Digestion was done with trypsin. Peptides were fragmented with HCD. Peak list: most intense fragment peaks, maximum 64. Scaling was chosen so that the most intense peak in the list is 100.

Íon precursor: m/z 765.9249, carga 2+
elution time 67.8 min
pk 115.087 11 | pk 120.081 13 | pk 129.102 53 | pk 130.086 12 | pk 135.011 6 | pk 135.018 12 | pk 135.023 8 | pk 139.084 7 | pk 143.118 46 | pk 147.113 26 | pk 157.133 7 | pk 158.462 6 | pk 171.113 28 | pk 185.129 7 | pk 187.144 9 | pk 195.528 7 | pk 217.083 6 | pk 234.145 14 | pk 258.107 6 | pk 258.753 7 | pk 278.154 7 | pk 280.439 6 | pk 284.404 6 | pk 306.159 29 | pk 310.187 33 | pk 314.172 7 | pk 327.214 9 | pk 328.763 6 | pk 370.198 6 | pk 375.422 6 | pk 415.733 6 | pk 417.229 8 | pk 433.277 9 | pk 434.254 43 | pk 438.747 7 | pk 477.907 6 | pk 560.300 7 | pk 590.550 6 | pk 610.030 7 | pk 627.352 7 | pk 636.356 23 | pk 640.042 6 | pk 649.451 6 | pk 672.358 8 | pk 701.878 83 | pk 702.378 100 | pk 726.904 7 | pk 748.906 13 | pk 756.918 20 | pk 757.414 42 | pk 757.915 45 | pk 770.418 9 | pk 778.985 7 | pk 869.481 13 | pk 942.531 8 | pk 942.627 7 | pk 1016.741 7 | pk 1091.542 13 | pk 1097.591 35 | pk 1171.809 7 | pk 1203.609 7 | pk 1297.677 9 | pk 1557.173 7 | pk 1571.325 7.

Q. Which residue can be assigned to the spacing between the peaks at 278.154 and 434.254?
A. Gap of 156.100 observed, consistent with residue mass 156.101 for arginine (R).

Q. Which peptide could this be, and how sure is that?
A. GIRLSENVIDRMK 0.99

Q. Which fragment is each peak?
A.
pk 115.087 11 ? | pk 120.081 13 ? | pk 129.102 53 y1-18 | pk 130.086 12 y1-17 | pk 135.011 6 ? | pk 135.018 12 ? | pk 135.023 8 ? | pk 139.084 7 ? | pk 143.118 46 a2 | pk 147.113 26 y1 | pk 157.133 7 ? | pk 158.462 6 ? | pk 171.113 28 b2 | pk 185.129 7 ? | pk 187.144 9 ? | pk 195.528 7 ? | pk 217.083 6 ? | pk 234.145 14 ? | pk 258.107 6 ? | pk 258.753 7 ? | pk 278.154 7 y2 | pk 280.439 6 ? | pk 284.404 6 ? | pk 306.159 29 ? | pk 310.187 33 b3-17 | pk 314.172 7 ? | pk 327.214 9 b3 | pk 328.763 6 ? | pk 370.198 6 ? | pk 375.422 6 ? | pk 415.733 6 ? | pk 417.229 8 y3-17 | pk 433.277 9 ? | pk 434.254 43 y3 | pk 438.747 7 ? | pk 477.907 6 ? | pk 560.300 7 ? | pk 590.550 6 ? | pk 610.030 7 ? | pk 627.352 7 b11(2+) | pk 636.356 23 ? | pk 640.042 6 ? | pk 649.451 6 ? | pk 672.358 8 y11-17(2+) | pk 701.878 83 ? | pk 702.378 100 ? | pk 726.904 7 ? | pk 748.906 13 ? | pk 756.918 20 prec-18(2+) | pk 757.414 42 prec-17(2+) | pk 757.915 45 prec-17(2+) M+1 | pk 770.418 9 b7 | pk 778.985 7 ? | pk 869.481 13 b8 | pk 942.531 8 ? | pk 942.627 7 ? | pk 1016.741 7 ? | pk 1091.542 13 y9 | pk 1097.591 35 b10 | pk 1171.809 7 ? | pk 1203.609 7 ? | pk 1297.677 9 ? | pk 1557.173 7 ? | pk 1571.325 7 ?.

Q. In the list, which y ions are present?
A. y1, y2, y3 and y9.

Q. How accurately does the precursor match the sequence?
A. The expected m/z is 765.9247, making the error +0.3 ppm.